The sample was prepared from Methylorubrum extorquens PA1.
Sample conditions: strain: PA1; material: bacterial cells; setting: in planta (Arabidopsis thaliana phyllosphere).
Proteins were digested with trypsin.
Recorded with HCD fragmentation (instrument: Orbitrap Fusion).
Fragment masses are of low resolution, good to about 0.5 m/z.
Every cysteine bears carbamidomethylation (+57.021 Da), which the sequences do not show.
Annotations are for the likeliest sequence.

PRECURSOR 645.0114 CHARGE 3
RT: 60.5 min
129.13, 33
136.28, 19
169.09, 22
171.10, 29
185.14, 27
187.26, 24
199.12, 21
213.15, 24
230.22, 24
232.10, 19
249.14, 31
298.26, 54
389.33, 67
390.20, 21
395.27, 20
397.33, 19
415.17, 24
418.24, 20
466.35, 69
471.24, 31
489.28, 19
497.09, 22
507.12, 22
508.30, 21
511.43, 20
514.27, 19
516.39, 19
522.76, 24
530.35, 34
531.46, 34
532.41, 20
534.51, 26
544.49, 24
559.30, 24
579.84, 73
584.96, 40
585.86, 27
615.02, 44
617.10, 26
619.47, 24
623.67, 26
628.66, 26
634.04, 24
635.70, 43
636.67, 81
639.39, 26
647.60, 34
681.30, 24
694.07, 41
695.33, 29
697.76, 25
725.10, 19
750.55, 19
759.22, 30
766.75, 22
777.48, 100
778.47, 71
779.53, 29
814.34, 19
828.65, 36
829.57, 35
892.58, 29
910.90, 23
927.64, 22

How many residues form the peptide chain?
A total of 18 residues.

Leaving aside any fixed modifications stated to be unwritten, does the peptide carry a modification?
No modifications to list.

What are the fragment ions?
y2 +GR	232.10
y3 +Y	395.27
y4 +A	466.35
y7 +PTL	777.48
y7++	389.33
y8 +D	892.58
b5	531.46
b8 +PAE	828.65
b9 +V	927.64
prec-H2O+++	639.39

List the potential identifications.
KAAIFPAEVNDPTLAYGR [confident]

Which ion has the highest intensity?
m/z 777.48, ion y7, the last 7 residues (PTLAYGR), charge 1+.

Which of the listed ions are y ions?
y2, y3, y4, y7 and y8.